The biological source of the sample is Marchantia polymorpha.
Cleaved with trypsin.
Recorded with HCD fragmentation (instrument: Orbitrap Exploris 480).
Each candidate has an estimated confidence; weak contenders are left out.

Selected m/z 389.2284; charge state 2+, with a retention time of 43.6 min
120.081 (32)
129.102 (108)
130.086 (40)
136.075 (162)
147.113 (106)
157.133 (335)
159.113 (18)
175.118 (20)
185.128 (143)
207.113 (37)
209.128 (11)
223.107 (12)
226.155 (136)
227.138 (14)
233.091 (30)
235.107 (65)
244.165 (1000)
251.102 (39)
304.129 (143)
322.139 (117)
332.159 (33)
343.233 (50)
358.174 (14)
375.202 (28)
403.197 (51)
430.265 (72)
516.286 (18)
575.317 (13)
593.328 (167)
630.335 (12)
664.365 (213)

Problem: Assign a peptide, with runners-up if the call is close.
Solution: IAYSVPK (0.99)

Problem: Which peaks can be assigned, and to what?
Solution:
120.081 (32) [unknown]
129.102 (108) [y(1)-H2O]
130.086 (40) [y(1)-NH3]
136.075 (162) [immonium Y]
147.113 (106) [y(1)]
157.133 (335) [a(2)]
159.113 (18) [unknown]
175.118 (20) [unknown]
185.128 (143) [b(2)]
207.113 (37) [internal AY-CO]
209.128 (11) [unknown]
223.107 (12) [internal YS-CO]
226.155 (136) [y(2)-H2O]
227.138 (14) [y(2)-NH3]
233.091 (30) [internal YS-H2O]
235.107 (65) [internal AY]
244.165 (1000) [y(2)]
251.102 (39) [internal YS]
304.129 (143) [internal AYS-H2O]
322.139 (117) [internal AYS]
332.159 (33) [unknown]
343.233 (50) [y(3)]
358.174 (14) [unknown]
375.202 (28) [unknown]
403.197 (51) [unknown]
430.265 (72) [y(4)]
516.286 (18) [b(5)-H2O]
575.317 (13) [y(5)-H2O]
593.328 (167) [y(5)]
630.335 (12) [unknown]
664.365 (213) [y(6)]